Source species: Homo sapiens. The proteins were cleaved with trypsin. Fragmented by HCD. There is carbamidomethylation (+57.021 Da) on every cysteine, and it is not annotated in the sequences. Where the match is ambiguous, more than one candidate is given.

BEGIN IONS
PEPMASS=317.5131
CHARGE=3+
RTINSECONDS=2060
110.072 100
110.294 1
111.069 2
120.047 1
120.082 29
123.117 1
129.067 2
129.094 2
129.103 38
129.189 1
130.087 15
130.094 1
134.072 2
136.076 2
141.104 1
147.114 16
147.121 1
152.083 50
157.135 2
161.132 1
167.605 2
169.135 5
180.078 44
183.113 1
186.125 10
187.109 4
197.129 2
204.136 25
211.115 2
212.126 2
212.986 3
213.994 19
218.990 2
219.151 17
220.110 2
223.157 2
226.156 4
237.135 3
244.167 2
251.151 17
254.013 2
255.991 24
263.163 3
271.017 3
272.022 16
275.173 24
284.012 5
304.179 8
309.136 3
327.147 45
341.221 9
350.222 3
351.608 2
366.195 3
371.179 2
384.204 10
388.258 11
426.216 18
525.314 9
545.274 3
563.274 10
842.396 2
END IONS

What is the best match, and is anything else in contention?
  [Acetyl]-HFVHLAGK - firm

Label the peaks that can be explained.
110.07	immonium H
120.08	immonium F
129.07	int. AG
129.10	y1-H2O
130.09	y1-NH3
147.11	y1
152.08	a1
180.08	b1
186.13	y2-H2O
187.11	y2-NH3
204.14	y2
223.16	int. HL-CO
237.14	int. VH
251.15	int. HL
263.16	y5++
275.17	y3
309.14	b2-H2O
327.15	b2
350.22	int. VHL
384.20	int. FVH
388.26	y4
426.22	b3
525.31	y5
563.27	b4

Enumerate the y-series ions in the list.
y1, y2, y3, y4 and y5.

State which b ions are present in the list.
b1, b2, b3 and b4.